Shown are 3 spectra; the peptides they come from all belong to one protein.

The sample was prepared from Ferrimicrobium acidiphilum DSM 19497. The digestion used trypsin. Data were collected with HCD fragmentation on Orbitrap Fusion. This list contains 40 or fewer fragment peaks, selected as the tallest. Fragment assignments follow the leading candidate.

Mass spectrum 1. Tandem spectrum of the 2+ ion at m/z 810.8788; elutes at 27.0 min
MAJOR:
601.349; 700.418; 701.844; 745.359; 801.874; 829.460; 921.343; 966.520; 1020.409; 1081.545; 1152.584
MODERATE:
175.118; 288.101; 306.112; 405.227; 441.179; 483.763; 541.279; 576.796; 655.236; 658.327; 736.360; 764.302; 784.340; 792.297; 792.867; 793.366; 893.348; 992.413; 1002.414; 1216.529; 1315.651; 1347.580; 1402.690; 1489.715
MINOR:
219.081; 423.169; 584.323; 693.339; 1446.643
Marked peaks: y1+ +R (175.118); y3+ +MV (405.227); y5+ +PV (601.349); y6+ +V (700.418); y7+ +E (829.460); y8+ +H (966.520); y8++ (483.763); y9+ +D (1081.545); y9++ (541.279); y10+ +A (1152.584); y10++ (576.796); y11+ +Y (1315.651); y11++ (658.327); y12+ +S (1402.690); y12++ (701.844); y13+ +S (1489.715); y13++ (745.359); b2+ +MS (219.081); b3+ +S (306.112); b6+ +YAD (655.236); b7+ +H (792.297); b8+ +E (921.343); b9+ +V (1020.409); b11+ +PV (1216.529); b12+ +M (1347.580); b13+ +V (1446.643); y5-NH3+ (584.323); y13-H2O++ (736.360); b3-H2O+ (288.101); a7+ (764.302); a8+ (893.348); a9+ (992.413); precursor-H2O++ (801.874)
Top candidate: MSSYADHEVPVMVR
Confidence: very strong

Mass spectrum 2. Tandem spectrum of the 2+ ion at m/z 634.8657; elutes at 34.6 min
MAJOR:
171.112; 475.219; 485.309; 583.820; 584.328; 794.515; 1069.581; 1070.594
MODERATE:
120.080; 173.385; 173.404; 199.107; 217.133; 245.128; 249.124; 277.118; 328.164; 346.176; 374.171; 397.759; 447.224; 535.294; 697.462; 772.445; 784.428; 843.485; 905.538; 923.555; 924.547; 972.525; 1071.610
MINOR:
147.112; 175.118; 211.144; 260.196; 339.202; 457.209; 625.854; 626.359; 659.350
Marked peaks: y1+ +K (147.112); y2+ +I (260.196); y5+ +PGA (485.309); y7+ +LV (697.462); y8+ +P (794.515); y8++ (397.759); y9+ +E (923.555); b2+ +TP (199.107); b3+ +F (346.176); b4+ +E (475.219); b7+ +PLV (784.428); y9-H2O+ (905.538); b3-H2O+ (328.164); b4-H2O+ (457.209); a2+ (171.112); a4+ (447.224); precursor-H2O++ (625.854); precursor-NH3++ (626.359); internal PL (211.144); internal PF-CO (217.133); internal PF (245.128); internal FE-CO (249.124); internal FE (277.118); internal PGAI (339.202); internal PFE (374.171); Imm-F (120.080)
Top candidate: TPFEPLVPGAIK
Confidence: very strong

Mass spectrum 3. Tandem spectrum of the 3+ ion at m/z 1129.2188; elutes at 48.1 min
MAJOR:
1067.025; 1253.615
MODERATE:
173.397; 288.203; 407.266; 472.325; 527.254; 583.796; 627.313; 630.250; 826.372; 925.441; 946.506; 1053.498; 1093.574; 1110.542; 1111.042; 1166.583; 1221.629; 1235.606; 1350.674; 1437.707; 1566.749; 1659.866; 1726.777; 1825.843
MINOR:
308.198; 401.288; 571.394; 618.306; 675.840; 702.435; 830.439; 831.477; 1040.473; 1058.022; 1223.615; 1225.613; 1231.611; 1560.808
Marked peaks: y2+ +LR (288.203); y3+ +I (401.288); y4+ +A (472.325); y5+ +V (571.394); y6+ +M (702.435); y7+ +E (831.477); y8+ +D (946.506); y9+ +F (1093.574); y10+ +Q (1221.629); y12+ +SE (1437.707); y13+ +E (1566.749); y14+ +C[Carbamidomethyl] (1726.777); y15+ +V (1825.843); y18++ +PPL (1067.025); y19++ +S (1110.542); b6+ (630.250); b8+ +PV (826.372); b9+ +V (925.441); b10+ +Q (1053.498); b10++ (527.254); b11+ +L (1166.583); b11++ (583.796); b12+ +S (1253.615); b12++ (627.313); b13+ +P (1350.674); b13++ (675.840); b15+ +PL (1560.808); b16+ +V (1659.866); b16++ (830.439); y18-H2O++ (1058.022); b12-H2O+ (1235.606); b12-H2O++ (618.306); a12+ (1225.613); internal PPL (308.198); internal PPLV (407.266); y19++ iso1 (1111.042)
Top candidate: ADDRGDPVVQLSPPLVC[Carbamidomethyl]ESEQFDEMVAILR
Confidence: very strong

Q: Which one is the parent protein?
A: L-lysine--8-amino-7-oxononanoate transaminase (bioK1, A0A0D8FYE0).

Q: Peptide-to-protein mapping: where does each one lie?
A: MSSYADHEVPVMVR (21-34), TPFEPLVPGAIK (166-177), ADDRGDPVVQLSPPLVCESEQFDEMVAILR (414-443).

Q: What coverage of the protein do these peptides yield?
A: Coverage 12% (56/453 residues).